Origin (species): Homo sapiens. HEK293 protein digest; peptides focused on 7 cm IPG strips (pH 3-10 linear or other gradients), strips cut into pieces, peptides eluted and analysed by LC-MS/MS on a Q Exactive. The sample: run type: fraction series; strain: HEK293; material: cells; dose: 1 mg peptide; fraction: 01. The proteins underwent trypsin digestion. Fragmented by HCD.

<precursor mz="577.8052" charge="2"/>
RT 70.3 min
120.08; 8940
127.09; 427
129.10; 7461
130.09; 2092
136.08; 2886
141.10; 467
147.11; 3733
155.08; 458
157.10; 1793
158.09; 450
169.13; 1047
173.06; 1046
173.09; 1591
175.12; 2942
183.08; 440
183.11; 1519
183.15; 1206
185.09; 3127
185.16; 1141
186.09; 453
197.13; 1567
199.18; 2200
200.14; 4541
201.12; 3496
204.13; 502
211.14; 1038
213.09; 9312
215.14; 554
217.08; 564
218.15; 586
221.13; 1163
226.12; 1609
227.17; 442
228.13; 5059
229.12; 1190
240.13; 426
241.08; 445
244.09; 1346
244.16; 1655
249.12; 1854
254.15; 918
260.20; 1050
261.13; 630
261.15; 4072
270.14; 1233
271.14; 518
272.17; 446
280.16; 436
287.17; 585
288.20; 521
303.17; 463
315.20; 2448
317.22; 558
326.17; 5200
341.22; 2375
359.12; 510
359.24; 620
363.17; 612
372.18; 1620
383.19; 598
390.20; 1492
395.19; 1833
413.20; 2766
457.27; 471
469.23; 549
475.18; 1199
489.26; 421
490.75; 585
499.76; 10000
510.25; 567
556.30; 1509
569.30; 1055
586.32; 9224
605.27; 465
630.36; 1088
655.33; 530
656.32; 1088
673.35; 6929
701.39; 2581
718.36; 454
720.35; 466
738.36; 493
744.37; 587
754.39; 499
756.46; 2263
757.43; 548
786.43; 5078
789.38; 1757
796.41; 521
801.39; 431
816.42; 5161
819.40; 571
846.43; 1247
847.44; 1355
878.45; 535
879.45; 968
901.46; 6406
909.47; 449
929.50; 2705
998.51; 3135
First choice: [Carbamyl]-LPDLSPVENK
Chance of being right: 99%
Calculated mass: 1153.5979 Da
Mass error: -1.8 ppm
Protein match: Protein PRRC2C (PRRC2C, Q9Y520)
Location: 2101-2110
Taxon: Homo sapiens
Stretches of unproven order: none
Matched peaks: a1 = 129.10, y1-NH3 = 130.09, y1 = 147.11, b1 = 157.10, b2 = 254.15, y2 = 261.15, int PDL = 326.17, y3-H2O = 372.18, y3 = 390.20, int PDLS = 413.20, y4 = 489.26, y9-H2O^2 = 490.75, y9^2 = 499.76, int PDLSP = 510.25, b5 = 569.30, y5 = 586.32, y6-H2O = 655.33, y6-NH3 = 656.32, y6 = 673.35, y7 = 786.43, y8 = 901.46, y9 = 998.51